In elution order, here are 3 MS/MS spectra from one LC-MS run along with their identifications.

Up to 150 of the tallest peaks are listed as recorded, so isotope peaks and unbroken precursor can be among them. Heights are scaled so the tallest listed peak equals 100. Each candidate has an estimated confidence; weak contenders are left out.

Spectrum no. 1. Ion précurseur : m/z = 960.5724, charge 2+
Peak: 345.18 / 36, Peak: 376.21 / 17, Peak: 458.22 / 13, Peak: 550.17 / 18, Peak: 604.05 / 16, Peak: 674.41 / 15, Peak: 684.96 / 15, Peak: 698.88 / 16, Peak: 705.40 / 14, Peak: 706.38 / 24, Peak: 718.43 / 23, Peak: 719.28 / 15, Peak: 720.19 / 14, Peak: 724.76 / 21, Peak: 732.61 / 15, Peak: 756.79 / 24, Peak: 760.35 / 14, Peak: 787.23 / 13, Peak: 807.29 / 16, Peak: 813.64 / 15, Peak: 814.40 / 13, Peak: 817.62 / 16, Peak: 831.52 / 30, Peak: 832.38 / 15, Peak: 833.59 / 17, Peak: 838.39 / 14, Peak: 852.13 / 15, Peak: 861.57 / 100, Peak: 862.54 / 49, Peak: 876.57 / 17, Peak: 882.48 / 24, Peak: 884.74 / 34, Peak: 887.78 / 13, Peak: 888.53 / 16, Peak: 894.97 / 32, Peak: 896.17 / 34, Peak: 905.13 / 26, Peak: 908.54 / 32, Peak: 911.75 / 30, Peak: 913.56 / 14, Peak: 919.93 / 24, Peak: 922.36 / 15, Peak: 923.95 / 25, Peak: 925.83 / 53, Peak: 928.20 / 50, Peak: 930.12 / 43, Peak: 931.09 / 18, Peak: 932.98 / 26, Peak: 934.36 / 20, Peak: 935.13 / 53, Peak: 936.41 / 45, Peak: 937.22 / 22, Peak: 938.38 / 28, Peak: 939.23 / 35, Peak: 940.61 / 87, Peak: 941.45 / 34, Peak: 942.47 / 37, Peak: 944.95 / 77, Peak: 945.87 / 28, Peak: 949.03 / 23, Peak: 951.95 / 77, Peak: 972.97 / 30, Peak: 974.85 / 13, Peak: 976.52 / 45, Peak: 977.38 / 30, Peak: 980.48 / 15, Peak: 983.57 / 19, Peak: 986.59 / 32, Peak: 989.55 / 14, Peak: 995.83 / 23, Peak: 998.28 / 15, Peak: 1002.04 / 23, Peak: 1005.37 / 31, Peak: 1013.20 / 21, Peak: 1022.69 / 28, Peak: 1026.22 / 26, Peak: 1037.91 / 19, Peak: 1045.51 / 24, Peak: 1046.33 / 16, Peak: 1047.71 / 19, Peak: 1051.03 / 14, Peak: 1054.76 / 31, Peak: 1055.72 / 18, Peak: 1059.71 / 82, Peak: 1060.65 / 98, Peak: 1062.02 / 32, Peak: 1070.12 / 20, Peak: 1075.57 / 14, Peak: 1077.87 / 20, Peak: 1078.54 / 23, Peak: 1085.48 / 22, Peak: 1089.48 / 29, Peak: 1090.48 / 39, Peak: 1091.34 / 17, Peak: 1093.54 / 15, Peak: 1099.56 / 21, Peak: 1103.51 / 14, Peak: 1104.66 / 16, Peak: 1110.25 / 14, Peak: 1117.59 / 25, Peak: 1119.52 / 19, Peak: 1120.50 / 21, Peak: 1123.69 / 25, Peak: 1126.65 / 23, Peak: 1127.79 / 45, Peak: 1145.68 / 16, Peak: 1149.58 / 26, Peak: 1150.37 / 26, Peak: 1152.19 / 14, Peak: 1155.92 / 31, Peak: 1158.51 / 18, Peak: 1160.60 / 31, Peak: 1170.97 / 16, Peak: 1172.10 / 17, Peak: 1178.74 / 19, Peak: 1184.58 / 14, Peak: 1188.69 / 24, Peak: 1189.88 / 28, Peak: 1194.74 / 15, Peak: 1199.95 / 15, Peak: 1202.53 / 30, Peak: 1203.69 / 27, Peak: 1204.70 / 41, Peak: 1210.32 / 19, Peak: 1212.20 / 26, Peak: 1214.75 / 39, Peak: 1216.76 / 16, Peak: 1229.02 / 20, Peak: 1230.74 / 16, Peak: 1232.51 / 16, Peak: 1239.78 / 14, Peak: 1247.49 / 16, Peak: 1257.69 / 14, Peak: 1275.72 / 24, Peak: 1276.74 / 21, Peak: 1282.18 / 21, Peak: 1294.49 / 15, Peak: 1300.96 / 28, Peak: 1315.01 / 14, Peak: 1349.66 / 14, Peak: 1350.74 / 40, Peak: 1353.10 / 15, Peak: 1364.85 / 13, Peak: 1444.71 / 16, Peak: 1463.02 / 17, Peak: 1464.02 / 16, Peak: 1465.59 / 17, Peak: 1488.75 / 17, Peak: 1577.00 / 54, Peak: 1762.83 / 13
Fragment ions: y_7 (861.57), b_7 (1059.71), parent-H2O²⁺ (951.95), y_7 13C (862.54), y_8 (976.52), b_1 (345.18), y_10 (1202.53), y_8 13C (977.38), b_5 (831.52), y_9 (1089.48), b_4 (718.43), y_1 (376.21), y_12 (1463.02), y_12 13C (1464.02), b_5-H2O (813.64), b_5 13C (832.38), y_11 (1349.66), b_2 (458.22)
Match: [+229.1629]-DIIFLLDGSANVGK[+229.1629] - 0.90
From protein: Collagen alpha-3(VI) chain (COL6A3, P12111); Residues: 639-652

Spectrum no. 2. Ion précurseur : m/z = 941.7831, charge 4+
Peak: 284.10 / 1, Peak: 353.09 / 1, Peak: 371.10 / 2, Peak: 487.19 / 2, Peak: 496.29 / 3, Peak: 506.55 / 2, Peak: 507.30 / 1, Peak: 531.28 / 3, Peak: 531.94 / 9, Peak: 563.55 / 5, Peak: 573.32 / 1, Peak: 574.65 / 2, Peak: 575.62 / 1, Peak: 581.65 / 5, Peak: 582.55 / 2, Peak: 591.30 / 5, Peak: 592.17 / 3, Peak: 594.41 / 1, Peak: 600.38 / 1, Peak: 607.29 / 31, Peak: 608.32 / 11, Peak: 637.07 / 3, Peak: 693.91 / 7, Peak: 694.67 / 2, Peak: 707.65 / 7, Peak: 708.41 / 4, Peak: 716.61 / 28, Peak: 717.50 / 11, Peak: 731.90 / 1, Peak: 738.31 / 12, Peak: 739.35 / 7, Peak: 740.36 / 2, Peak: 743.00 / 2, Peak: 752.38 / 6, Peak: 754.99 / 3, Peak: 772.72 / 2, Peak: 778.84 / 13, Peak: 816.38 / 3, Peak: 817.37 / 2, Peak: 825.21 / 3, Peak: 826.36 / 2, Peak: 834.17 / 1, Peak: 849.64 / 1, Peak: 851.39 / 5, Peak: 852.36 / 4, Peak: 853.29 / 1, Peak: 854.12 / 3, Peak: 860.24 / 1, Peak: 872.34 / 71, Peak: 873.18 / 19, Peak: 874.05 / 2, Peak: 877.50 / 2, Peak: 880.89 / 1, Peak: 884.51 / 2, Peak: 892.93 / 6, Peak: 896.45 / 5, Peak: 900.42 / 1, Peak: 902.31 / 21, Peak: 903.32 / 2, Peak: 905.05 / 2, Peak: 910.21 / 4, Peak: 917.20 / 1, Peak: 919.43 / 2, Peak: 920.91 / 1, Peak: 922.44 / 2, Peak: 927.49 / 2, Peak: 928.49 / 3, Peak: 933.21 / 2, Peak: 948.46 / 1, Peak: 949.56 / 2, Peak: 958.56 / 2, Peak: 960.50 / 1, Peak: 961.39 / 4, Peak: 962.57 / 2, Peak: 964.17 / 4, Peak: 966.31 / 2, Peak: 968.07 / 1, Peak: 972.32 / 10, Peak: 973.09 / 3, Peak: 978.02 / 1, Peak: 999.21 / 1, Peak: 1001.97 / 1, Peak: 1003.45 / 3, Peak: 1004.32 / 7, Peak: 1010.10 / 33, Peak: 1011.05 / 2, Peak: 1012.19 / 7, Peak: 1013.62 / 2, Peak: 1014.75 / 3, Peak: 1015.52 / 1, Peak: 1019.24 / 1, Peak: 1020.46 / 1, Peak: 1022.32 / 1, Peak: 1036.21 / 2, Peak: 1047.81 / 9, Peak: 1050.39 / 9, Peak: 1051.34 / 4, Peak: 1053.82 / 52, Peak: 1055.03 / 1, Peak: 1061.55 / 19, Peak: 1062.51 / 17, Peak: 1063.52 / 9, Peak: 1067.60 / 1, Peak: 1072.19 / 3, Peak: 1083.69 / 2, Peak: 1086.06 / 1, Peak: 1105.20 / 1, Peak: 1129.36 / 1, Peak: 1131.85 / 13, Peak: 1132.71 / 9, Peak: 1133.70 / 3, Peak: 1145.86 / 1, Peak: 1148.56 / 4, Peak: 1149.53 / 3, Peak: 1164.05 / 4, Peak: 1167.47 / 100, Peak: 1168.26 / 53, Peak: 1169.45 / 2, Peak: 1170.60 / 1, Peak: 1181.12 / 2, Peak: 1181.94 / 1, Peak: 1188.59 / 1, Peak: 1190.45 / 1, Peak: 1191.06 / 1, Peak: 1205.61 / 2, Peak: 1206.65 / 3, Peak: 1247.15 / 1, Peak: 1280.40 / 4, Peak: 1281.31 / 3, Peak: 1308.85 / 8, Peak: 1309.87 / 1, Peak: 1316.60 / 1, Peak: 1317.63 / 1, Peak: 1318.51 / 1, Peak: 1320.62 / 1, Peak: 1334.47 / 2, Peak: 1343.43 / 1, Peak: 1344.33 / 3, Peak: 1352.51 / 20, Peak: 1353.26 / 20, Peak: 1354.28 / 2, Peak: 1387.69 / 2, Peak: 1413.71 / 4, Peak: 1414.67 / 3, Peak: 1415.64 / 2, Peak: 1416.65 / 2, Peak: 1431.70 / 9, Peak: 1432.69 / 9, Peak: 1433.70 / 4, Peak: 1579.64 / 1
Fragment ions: b_18²⁺ (1167.47), b_12²⁺ (872.34), y_5 (607.29), y_13²⁺ (716.61), b_22²⁺ (1352.51), y_9 (1061.55), b_17²⁺ (1131.85), y_6 (738.31), y_5 13C (608.32), y_13 13C (1432.69), b_16²⁺ (1050.39), y_13 (1431.70), b_21²⁺ (1308.85), y_6 13C (739.35), y_7 (851.39), y_10 (1148.56), y_13-H2O (1413.71), b_20²⁺ (1280.40), y_10 13C (1149.53), b_6 (816.38), y_9²⁺ (531.28), b_15²⁺ (1014.75), b_6 13C (817.37)
Match: [+229.1629]-SAVLSEPVLFLK[+229.1629]PSTAYAPEGSPILMPAYTR - 0.99
From protein: Oxaloacetate tautomerase FAHD1, mitochondrial (FAHD1, Q6P587); Residues: 33-63

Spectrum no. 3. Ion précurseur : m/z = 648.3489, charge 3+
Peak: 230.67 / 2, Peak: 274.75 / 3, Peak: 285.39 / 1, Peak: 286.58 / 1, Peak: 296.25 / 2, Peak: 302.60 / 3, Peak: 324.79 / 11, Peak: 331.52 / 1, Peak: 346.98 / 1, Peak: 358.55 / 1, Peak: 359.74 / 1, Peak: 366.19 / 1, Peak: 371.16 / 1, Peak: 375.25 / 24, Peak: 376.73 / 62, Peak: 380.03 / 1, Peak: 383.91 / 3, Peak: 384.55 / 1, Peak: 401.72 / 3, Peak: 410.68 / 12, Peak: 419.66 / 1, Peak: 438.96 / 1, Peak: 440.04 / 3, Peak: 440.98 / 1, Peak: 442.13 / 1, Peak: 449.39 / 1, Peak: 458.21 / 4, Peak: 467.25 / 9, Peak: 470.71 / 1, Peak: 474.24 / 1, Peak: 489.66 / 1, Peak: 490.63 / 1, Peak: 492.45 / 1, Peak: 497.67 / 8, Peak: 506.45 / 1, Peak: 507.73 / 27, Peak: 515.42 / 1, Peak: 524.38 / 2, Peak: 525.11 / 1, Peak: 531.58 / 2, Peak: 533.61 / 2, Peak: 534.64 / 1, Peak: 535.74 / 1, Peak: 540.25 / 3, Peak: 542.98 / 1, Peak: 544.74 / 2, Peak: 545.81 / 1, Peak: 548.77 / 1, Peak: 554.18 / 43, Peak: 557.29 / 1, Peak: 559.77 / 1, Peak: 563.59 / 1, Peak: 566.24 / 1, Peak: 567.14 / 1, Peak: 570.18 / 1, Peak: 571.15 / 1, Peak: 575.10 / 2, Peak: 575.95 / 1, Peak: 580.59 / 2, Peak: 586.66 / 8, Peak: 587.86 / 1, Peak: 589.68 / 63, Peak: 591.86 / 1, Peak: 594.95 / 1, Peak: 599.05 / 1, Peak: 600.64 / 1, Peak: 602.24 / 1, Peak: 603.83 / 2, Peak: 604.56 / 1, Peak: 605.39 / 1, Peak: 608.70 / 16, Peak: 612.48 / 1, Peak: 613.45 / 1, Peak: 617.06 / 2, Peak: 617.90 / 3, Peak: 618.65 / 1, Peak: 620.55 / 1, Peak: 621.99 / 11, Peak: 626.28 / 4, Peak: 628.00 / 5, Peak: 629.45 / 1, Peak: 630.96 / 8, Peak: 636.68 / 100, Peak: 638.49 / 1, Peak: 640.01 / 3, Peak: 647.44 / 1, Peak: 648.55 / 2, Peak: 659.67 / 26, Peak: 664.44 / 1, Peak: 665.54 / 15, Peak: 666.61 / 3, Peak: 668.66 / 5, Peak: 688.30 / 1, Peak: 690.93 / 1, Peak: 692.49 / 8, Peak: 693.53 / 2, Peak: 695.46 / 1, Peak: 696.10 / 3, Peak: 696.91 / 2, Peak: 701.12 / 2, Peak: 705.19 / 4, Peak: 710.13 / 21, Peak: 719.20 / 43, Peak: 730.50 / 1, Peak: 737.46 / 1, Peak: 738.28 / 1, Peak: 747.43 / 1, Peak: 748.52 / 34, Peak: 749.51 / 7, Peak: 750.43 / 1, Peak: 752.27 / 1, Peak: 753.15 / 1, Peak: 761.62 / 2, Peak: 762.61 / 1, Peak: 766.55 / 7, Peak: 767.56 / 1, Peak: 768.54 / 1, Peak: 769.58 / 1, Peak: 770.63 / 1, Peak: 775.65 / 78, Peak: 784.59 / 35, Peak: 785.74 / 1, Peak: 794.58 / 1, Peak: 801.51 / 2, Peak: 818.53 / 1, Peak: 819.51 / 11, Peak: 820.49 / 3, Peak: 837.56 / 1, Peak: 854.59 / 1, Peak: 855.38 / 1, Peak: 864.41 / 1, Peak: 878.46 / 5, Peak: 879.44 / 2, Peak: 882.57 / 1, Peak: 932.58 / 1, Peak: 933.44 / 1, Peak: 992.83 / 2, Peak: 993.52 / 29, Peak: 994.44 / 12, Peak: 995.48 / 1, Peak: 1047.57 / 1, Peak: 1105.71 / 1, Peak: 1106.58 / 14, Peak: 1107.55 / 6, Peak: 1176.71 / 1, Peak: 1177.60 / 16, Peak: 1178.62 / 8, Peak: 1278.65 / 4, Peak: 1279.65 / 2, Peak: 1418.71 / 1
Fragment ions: b_11-H2O²⁺ (775.65), b_7²⁺ (589.68), y_1 (376.73), b_10²⁺ (719.20), b_6²⁺ (554.18), b_11²⁺ (784.59), y_5-H2O (748.52), b_5 (993.52), y_2 (507.73), b_9-H2O²⁺ (659.67), b_10-H2O²⁺ (710.13), b_7 (1177.60), y_3 (608.70), y_4 (665.54), b_6 (1106.58), y_6-H2O²⁺ or y_6-NH3²⁺ (410.68), b_5 13C (994.44), y_6-H2O (819.51), b_8-H2O²⁺ (630.96), b_5²⁺ (497.67), b_7 13C (1178.62), b_3 (692.49), y_5 (766.55), b_6 13C (1107.55), b_9²⁺ (668.66), b_4 (878.46), b_8 (1278.65), b_8²⁺ (640.01), y_5²⁺ (383.91), y_4 13C (666.61), y_6-H2O 13C (820.49), b_3 13C (693.53), b_8 13C (1279.65), b_4 13C (879.44), y_5 13C (767.56)
Match: [+229.1629]-EWFWDLATGTMK[+229.1629] - 0.99
From protein: Hemopexin (HPX, P02790); Residues: 167-178

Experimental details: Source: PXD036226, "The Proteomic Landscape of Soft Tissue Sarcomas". Organism(s): Homo sapiens. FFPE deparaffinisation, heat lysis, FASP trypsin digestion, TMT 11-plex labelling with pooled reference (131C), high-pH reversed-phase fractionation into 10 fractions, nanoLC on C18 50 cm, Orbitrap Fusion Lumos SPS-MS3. Experimental condition: material: formalin-fixed paraffin-embedded tumour tissue; clinical group: soft tissue sarcoma; mixed: 10 sarcoma patient samples plus pooled reference; fraction: high-pH fraction 04. The protease used was trypsin. Instrument: Orbitrap Fusion Lumos (fragmentation by CID). The fragment scans are low resolution (about ±0.5 m/z).